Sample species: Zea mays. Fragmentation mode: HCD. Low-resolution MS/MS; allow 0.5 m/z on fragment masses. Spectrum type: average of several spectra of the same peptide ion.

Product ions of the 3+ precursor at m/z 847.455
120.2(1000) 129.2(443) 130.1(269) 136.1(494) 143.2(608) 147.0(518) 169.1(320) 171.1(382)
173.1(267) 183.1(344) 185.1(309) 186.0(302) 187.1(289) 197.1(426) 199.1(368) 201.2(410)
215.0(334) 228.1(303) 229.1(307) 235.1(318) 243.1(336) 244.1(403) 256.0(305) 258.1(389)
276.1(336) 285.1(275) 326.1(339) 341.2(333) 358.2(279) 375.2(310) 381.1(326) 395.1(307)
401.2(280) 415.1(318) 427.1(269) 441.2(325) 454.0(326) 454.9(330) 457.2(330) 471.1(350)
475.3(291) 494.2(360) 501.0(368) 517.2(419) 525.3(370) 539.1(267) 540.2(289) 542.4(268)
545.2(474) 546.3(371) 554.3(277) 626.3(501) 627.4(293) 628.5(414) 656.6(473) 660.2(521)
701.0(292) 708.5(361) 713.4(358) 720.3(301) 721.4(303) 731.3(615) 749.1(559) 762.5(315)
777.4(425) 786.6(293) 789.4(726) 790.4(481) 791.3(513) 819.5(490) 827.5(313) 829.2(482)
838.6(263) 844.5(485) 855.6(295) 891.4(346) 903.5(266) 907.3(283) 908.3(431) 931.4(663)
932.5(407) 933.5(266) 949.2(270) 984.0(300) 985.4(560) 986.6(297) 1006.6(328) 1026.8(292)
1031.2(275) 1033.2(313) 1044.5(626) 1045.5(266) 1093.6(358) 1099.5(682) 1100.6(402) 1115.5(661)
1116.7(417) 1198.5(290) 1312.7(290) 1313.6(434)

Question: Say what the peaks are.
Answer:
147.0,y1
276.1,y2
375.2,y3
545.2,y5
660.2,y6
731.3,y7
844.5,y8
931.4,y9
1044.5,y10
1115.5,y11
721.4,y15++
285.1,b2
143.2,b2++
626.3,b6
789.4,b7
985.4,b9
1099.5,b11
1198.5,b12
628.5,b13++
1312.7,b14
713.4,b15++
749.1,b16++
1026.8,b22++
358.2,y3-NH3
949.2,y20-H2O++
120.2,immonium F
136.1,immonium Y
790.4,b7 isotope
932.5,y9 isotope
986.6,b9 isotope
1045.5,y10 isotope
1100.6,b11 isotope
1116.7,y11 isotope

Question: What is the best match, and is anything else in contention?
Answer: HFGGINYPVGGVGGIALSLADGLVEK 99%